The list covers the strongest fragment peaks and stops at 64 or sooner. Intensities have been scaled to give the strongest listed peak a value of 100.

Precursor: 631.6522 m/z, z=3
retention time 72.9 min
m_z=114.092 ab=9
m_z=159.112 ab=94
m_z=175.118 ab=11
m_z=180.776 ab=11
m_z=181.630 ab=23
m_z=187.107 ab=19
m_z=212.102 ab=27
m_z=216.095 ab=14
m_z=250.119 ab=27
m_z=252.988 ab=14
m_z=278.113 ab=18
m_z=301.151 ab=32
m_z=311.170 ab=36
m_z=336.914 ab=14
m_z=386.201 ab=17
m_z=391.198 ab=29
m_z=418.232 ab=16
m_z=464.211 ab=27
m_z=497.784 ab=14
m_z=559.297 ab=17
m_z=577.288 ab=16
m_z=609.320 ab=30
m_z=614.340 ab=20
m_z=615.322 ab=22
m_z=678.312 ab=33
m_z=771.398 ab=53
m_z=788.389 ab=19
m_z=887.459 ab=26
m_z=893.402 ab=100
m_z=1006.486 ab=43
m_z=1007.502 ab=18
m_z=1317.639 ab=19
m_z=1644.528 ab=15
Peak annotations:
418.232,y4
678.312,y6 +ME
893.402,y8 +SQ
1006.486,y9 +L
187.107,b2 +SV
301.151,b3 +N
464.211,b4 +Y
577.288,b5 +L
788.389,b7 +PN
887.459,b8 +V
559.297,b5-H2O
159.112,a2
212.102,internal PN
216.095,internal SQ
250.119,internal NY-CO
278.113,internal NY
311.170,internal PNV
391.198,internal NYL
Assignment: SVNYLPNVLSQMEAEAK [near certain, 99%]
PTMs: none
Molecular formula: C82H133N21O28S
Calculated monoisotopic mass: 1891.9350 Da
Precursor mass error: -0.1 ppm
Backbone bonds with an ion: 9 of 16
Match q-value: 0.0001

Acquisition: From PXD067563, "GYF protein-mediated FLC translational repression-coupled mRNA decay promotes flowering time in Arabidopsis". The sample was taken from Arabidopsis thaliana. Experimental condition: material: seedlings; time: 1 week old; genotype: wild type; treatment: GFP-Trap pull-down; extract: GFP-Trap immunoprecipitate, on-bead digest. Proteolytic enzyme: trypsin. Precursors were fragmented using HCD; instrument: Orbitrap Eclipse.